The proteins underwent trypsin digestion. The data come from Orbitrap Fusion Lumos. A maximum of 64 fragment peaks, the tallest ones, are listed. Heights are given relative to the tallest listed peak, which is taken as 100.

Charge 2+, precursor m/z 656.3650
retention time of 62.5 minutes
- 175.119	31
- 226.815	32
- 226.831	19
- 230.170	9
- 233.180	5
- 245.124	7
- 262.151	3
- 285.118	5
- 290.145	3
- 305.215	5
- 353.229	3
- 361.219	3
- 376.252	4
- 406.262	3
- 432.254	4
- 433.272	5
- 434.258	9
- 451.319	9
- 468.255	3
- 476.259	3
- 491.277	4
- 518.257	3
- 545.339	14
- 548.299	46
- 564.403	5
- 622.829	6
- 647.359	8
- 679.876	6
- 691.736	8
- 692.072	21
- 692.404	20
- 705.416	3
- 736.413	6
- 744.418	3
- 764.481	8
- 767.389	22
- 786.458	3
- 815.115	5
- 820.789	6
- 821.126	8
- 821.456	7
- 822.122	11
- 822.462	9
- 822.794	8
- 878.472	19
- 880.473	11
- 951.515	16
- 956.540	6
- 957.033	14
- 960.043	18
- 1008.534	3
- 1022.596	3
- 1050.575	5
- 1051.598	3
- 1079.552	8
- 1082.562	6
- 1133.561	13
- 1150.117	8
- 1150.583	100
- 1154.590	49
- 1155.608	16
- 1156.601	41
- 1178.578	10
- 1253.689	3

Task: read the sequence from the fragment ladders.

The precursor appears at m/z 656.3650 with charge 2+; its neutral mass is 1310.715 Da.

y-ion series, C-terminus onward, starting at 19.018 (water plus a proton):
y1 175.119: +156.101 = R
y2 262.151: +87.032 = S
y3 361.219: +99.068 = V
y4 432.254: +71.035 = A
y5 545.339: +113.085 = L/I
y7 821.456: +276.117 = possibly E + F
y8 878.472: +57.016 = G
Between the last y ion and the whole peptide (MH+): 433.25 = E with the terminal +304.21

Start at 1.007 (a proton) and follow the b series from the N-terminus:
b1 434.258: +433.251 = E with the terminal +304.21
b2 491.277: +57.019 = G
b4 767.389: +276.112 = possibly E + F
b5 880.473: +113.084 = L/I
b6 951.515: +71.042 = A
b7 1050.575: +99.060 = V
(MH+ - H2O) less the final b ion: 243.14 = possibly R + S

These steps get as far as [TMTpro]-EG[276.112]LAVSR, leaving the gaps open. Read L as L or I.

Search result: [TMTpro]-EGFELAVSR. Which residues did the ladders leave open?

276.112: FE, 276.111 by calculation
Total: 1310.716 Da calculated, 1310.715 Da from the precursor.

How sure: confident, 99%
Fragment ions: 175.12 (y1), 245.12 (y2-NH3), 262.15 (y2), 305.22 (cleaved tag), 361.22 (y3), 406.26 (a1), 432.25 (y4), 434.26 (b1), 491.28 (b2), 545.34 (y5), 647.36 (prec-H2O++), 767.39 (b4), 821.46 (y7), 878.47 (y8), 880.47 (b5), 951.52 (b6), 1050.58 (b7)